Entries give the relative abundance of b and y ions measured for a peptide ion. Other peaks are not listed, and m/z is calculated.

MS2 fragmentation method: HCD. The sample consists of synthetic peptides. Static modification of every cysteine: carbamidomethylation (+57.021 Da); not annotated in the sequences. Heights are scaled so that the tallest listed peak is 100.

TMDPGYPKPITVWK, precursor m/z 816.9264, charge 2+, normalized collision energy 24
147.113 3 y1+
233.095 1 b2+
333.192 7 y2+
348.122 4 b3+
432.261 2 y3+
643.369 100 y11++
665.260 12 b6+
700.882 12 y12++
743.445 2 y6+
871.540 1 y7+
968.593 21 y8+
1285.730 4 y11+
1300.661 5 b12+
1400.757 1 y12+

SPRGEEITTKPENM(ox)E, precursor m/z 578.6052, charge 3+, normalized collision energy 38
148.060 15 y1+
185.092 3 b2+
264.132 3 b5++
295.096 5 y2+
328.654 9 b6++
341.193 3 b3+
385.196 2 b7++
398.215 1 b4+
409.139 3 y3+
435.719 5 b8++
527.257 18 b5+
598.817 2 b11++
635.234 17 y5+
656.300 100 b6+
663.338 3 b12++
720.360 5 b13++
763.329 4 y6+
769.384 25 b7+
864.377 4 y7+
870.432 8 b8+
965.424 4 y8+
971.479 9 b9+
1099.574 8 b10+

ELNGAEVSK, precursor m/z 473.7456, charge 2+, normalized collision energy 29
147.113 32 y1+
234.145 58 y2+
243.134 12 b2+
333.213 22 y3+
352.682 3 y7++
462.256 29 y4+
533.293 14 y5+
590.314 70 y6+
704.357 100 y7+

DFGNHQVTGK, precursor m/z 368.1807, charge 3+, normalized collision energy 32
147.113 64 y1+
204.134 100 y2+
263.103 11 b2+
305.182 93 y3+
335.188 64 y6++
392.209 14 y7++
404.250 33 y4+
420.720 54 y8++
494.254 6 y9++
532.309 32 y5+
669.368 21 y6+
699.284 3 b6+

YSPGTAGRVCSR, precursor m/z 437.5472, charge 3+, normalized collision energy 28
175.119 1 y1+
251.103 8 b2+
367.690 1 y6++
403.208 2 y7++
445.230 1 b9++
453.732 7 y8++
482.243 30 y9++
521.250 1 y4+
525.245 1 b10++
530.769 100 y10++
574.285 17 y11++

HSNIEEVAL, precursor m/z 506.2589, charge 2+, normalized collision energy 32
132.102 30 y1+
203.139 31 y2+
225.098 6 b2+
291.138 6 b5++
302.207 1 y3+
339.141 8 b3+
355.659 6 b6++
405.193 1 b7++
452.225 23 b4+
581.268 26 b5+
710.310 100 b6+
809.379 35 b7+
880.416 10 b8+

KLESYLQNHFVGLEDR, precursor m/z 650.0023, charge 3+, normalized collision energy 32
175.119 57 y1+
242.186 18 b2+
290.146 50 y2+
311.166 1 b5++
367.708 1 b6++
371.229 11 b3+
419.188 14 y3+
431.737 1 b7++
458.261 3 b4+
486.749 21 y8++
488.759 1 b8++
532.273 8 y4+
557.288 36 b9++
589.294 93 y5+
607.799 8 y10++
621.324 10 b5+
630.822 17 b10++
664.341 21 y11++
680.356 8 b11++
688.362 100 y6+
708.867 4 b12++
734.408 9 b6+
745.873 15 y12++
765.409 2 b13++
789.389 31 y13++
829.930 2 b14++
835.431 74 y7+
853.910 53 y14++
862.467 7 b7+
887.444 3 b15++
910.452 38 y15++
972.490 22 y8+
976.510 15 b8+
1086.533 19 y9+
1113.569 4 b9+
1214.591 12 y10+
1260.637 1 b10+
1327.675 4 y11+
1490.739 1 y12+
1577.771 1 y13+

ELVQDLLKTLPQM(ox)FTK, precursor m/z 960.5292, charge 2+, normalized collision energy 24
243.134 6 b2+
248.160 6 y2+
342.202 6 b3+
585.288 8 b5+
698.372 21 b6+
767.376 100 y6+
789.932 19 y13++
811.456 28 b7+
839.466 27 y14++
880.460 21 y7+
981.507 52 y8+
1040.599 18 b9+
1109.602 39 y9+
1153.683 49 b10+
1222.686 10 y10+